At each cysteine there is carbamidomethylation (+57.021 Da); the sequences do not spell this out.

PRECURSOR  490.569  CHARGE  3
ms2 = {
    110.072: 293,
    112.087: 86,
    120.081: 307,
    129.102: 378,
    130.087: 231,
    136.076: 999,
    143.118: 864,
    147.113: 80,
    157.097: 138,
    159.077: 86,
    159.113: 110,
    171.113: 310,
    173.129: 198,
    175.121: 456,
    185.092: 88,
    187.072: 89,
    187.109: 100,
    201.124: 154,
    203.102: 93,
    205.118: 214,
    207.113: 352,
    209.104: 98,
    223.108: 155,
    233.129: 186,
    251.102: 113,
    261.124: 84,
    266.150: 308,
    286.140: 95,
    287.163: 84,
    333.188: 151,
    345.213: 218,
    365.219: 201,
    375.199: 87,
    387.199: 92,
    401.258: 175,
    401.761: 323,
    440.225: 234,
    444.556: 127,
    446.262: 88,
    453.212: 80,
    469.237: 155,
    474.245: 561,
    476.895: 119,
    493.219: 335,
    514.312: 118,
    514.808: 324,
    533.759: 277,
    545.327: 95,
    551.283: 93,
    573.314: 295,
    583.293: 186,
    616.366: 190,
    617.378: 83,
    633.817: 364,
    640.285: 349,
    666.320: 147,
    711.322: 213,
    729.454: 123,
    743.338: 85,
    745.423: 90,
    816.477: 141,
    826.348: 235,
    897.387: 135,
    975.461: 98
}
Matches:
#1 HAPPAVADAFCASR: 99%
Modifications: only the fixed ones
Calculated mass: 1468.6881 Da
Intensity explained: 32%
Backbone bonds with an ion: 9 of 13
Protein: Acyl-CoA dehydrogenase (Flavoprotein), adaptive response (Transcription activated by Ada) (aidB, Q0RSL7)
Taxon: Frankia alni
Residues whose order the peaks leave open: H1-A2, P3-A5, A12-S13
Explained peaks:
175.121  y1
333.188  y3
493.219  y4
640.285  y5
711.322  y6
826.348  y7
897.387  y8
209.104  b2
474.245  b5
573.314  b6
287.163  b6^2+
266.150  internal APP
286.140  internal VAD
365.219  internal PPAV
551.283  internal PPAVAD
110.072  immonium H
112.087  immonium R-17
120.081  immonium F
Probably co-isolated: YSIAVTPTK (2+, m/z 490.28): y1 147.113, b2 251.102, y3 345.213, y4 446.262, y5 545.327, y6 616.366, y7 729.454, y8 816.477

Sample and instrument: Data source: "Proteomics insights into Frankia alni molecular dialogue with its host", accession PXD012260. Taxon: Frankia alni ACN14a. Recorded for this sample: strain: ACN14a. The proteins underwent trypsin digestion. MS/MS acquired on Q Exactive.